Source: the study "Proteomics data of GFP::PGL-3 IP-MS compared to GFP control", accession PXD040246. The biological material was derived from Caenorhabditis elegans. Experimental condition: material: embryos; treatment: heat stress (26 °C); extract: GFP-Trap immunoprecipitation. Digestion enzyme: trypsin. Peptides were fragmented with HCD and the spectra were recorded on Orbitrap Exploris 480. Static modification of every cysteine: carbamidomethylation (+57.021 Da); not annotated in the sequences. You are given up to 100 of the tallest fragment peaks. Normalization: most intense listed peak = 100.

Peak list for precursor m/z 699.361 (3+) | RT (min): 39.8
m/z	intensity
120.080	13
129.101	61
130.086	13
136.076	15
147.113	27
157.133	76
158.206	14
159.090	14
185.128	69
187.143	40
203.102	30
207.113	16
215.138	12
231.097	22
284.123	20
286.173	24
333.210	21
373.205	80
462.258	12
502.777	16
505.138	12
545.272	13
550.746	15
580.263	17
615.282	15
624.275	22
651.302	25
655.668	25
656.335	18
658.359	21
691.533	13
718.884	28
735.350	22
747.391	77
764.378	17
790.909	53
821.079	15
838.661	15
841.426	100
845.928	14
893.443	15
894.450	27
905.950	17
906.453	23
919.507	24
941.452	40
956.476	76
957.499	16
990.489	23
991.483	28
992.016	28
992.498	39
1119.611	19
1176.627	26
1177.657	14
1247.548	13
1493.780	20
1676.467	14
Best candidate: IATETSGPYGSLTDKIESVK [99%]
Share of listed intensity explained: 57% | Cleavages seen: 13 of 19 | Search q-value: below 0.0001
Fragment matches: 129.101 [y1-H2O], 130.086 [y1-NH3], 136.076 [Y immonium], 147.113 [y1], 157.133 [a2], 185.128 [b2], 187.143 [internal LT-CO], 203.102 [internal TE-CO], 215.138 [internal LT], 231.097 [internal TE], 286.173 [b3], 333.210 [y3], 462.258 [y4], 718.884 [y13^2+], 747.391 [y14^2+], 790.909 [y15^2+], 841.426 [y16^2+], 905.950 [y17^2+], 906.453 [y17^2+ 13C], 919.507 [y8], 956.476 [y18^2+], 992.016 [y19^2+], 1119.611 [y10], 1176.627 [y11], 1493.780 [y14]